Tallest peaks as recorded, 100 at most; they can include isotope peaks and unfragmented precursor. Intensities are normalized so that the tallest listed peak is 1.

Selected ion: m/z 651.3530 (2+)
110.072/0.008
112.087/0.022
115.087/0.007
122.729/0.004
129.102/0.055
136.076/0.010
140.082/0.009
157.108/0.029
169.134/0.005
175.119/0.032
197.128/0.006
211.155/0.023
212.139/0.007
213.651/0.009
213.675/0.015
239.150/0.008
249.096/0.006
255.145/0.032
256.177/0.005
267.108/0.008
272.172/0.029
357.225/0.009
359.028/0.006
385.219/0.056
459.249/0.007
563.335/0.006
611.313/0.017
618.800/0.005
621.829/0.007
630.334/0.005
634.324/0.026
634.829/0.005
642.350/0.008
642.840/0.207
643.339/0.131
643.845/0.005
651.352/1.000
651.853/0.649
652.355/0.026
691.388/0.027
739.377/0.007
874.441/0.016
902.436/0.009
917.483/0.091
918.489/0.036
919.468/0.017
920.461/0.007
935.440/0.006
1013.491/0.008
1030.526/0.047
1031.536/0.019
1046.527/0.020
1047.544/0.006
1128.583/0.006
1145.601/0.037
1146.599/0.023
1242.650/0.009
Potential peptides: {"RVEPEQYKPR": "firm"}
PTMs: none
Molecular formula: C57H92N18O17
Calculated mass: 1300.6888 Da
Precursor error: +2.0 ppm
Protein: Actin-modulator (DPMN_004108, A0A9D4RVD9)
Position in protein: 209-218
Residues the ladder does not order: P4-E5
Marked peaks:
651.35  precursor++
651.85  precursor++ M+1
642.84  precursor-NH3++
643.34  precursor-NH3++ M+1
917.48  y7
385.22  b3
1030.53  b8
1145.60  y9
918.49  y7 M+1
255.15  y2-NH3
175.12  y1
272.17  y2
157.11  y1-H2O
691.39  y5
652.36  precursor++ M+2
1146.60  y9 M+1
112.09  imm. R-NH3
1046.53  y8
1031.54  b8 M+1
611.31  b5
874.44  a7
136.08  imm. Y
357.23  a3
902.44  b7
239.15  b2-NH3
642.35  precursor-H2O++
739.38  b6
459.25  y7++
563.34  y4
643.85  precursor-NH3++ M+2
256.18  b2

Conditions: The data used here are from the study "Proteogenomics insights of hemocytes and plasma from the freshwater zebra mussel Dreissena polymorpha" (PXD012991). Species: Dreissena polymorpha. The digest was prepared with trypsin. The measurements were made on Q Exactive.